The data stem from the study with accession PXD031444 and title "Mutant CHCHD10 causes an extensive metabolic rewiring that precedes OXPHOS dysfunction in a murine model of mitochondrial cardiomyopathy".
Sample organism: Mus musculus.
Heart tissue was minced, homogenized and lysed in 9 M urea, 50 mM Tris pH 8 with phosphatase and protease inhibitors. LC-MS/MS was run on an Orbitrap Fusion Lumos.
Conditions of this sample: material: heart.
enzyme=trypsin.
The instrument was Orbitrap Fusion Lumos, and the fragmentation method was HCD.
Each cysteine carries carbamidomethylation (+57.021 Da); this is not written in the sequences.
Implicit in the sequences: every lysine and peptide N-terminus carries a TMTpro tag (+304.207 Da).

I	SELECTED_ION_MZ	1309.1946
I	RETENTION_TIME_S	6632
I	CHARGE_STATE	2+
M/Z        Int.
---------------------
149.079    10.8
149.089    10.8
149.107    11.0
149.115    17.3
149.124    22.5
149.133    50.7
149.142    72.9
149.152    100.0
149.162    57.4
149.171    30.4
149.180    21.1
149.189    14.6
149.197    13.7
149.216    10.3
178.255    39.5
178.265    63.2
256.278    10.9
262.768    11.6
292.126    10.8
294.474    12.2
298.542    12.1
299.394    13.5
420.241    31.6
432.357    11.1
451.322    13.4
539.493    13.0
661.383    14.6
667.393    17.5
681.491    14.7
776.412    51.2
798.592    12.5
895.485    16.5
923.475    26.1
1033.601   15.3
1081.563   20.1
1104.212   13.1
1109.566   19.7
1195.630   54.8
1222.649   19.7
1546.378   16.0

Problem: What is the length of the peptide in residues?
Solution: It contains 17 residues.

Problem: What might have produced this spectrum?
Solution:
1. DIQDFWISLPGTLCSEK | firm

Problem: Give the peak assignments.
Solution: b(1)+ = 420.241 | y(1)+ = 451.322 | b(3)+ = 661.383 | y(3)+ = 667.393 | b(4)+ = 776.412 | a(5)+ = 895.485 | b(5)+ = 923.475 | y(7)-NH3+ = 1081.563 | b(6)+ = 1109.566 | y(8)+ = 1195.630 | b(7)+ = 1222.649

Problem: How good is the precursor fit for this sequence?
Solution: We calculate m/z 1309.1950, so the error is -0.3 ppm.

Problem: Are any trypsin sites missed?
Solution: No, none.

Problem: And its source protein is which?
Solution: Glypican-1 (Gpc1, Q9QZF2), residues 387 to 403.

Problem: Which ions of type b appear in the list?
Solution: b1, b3, b4, b5, b6 and b7.